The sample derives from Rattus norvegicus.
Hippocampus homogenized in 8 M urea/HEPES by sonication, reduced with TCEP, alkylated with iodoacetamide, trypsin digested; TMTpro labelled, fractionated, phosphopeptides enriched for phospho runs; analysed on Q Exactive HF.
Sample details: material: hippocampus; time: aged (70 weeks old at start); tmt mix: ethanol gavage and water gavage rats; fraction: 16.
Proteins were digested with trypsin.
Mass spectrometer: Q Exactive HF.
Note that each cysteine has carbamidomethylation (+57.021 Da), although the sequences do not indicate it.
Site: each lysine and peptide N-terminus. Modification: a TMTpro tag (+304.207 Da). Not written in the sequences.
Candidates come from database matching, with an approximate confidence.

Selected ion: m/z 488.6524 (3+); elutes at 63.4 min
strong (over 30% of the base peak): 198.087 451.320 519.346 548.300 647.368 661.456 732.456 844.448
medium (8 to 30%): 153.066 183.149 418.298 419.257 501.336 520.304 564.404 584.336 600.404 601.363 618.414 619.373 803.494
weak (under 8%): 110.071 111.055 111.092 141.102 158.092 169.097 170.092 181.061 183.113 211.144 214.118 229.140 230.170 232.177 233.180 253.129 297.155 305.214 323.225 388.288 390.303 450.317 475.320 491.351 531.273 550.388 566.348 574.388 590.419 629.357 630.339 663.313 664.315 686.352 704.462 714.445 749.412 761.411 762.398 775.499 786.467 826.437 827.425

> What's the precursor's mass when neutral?
Computed: 1462.935 Da. Method: (m/z − 1.00728) × 3.

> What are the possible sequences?
LTVNAPIK
Estimated probability: 0.99
Also possible: n/a

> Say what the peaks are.
451.320 (y1), 661.456 (y3), 519.346 (b2), 732.456 (b4), 564.404 (y2), 618.414 (b3), 183.149 (int(PI-CO)), 418.298 (b1), 501.336 (b2-H2O), 803.494 (b5), 600.404 (b3-H2O), 305.214 (whole tag), 704.462 (a4), 590.419 (a3), 214.118 (int(VN)), 390.303 (a1), 775.499 (a5), 211.144 (int(PI)), 141.102 (int(AP-CO)), 786.467 (b5-NH3), 169.097 (int(AP)), 714.445 (b4-H2O), 491.351 (a2)

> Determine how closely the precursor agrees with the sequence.
Taking 488.6529 as the calculated m/z, the error equals -1.0 ppm.

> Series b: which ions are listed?
b1, b2, b3, b4 and b5.